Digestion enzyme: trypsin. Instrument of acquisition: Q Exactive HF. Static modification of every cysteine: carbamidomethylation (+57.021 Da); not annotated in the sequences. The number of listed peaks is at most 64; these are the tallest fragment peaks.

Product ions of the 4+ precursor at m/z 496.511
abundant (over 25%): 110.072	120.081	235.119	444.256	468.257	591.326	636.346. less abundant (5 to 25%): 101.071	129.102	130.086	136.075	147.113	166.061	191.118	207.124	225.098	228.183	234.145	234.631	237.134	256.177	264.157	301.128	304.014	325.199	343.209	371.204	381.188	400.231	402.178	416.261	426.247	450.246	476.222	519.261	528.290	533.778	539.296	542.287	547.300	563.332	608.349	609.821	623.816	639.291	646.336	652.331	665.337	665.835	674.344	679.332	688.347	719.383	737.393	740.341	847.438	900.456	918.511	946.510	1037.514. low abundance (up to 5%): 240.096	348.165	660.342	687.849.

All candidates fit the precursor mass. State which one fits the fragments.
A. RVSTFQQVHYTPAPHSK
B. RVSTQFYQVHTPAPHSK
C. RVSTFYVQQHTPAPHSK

Option A: RVSTFQQVHYTPAPHSK.

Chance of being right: 0.99
Explained peaks: 101.071 imm(Q) | 110.072 imm(H) | 120.081 b2-NH3++ | 129.102 y1-H2O | 130.086 y1-NH3 | 136.075 imm(Y) | 147.113 y1 | 207.124 int(PH-CO) | 225.098 int(HS) | 228.183 a2 | 234.145 y2 | 234.631 y4++ | 235.119 int(PH) | 237.134 int(VH) | 256.177 b2 | 301.128 int(HY) | 325.199 b3-H2O | 343.209 b3 | 371.204 y3 | 402.178 int(HYT) | 416.261 a4 | 426.247 b4-H2O | 444.256 b4 | 450.246 y4-H2O | 468.257 y4 | 519.261 y9++ | 533.778 b9-NH3++ | 539.296 y5 | 542.287 b9++ | 563.332 a5 | 591.326 b5 | 623.816 b10++ | 636.346 y6 | 665.337 b11-H2O++ | 665.835 b11-NH3++ | 674.344 b11++ | 687.849 y12-H2O++ | 688.347 y12-NH3++ | 719.383 b6 | 737.393 y7 | 847.438 b7 | 900.456 y8 | 918.511 a8 | 946.510 b8 | 1037.514 y9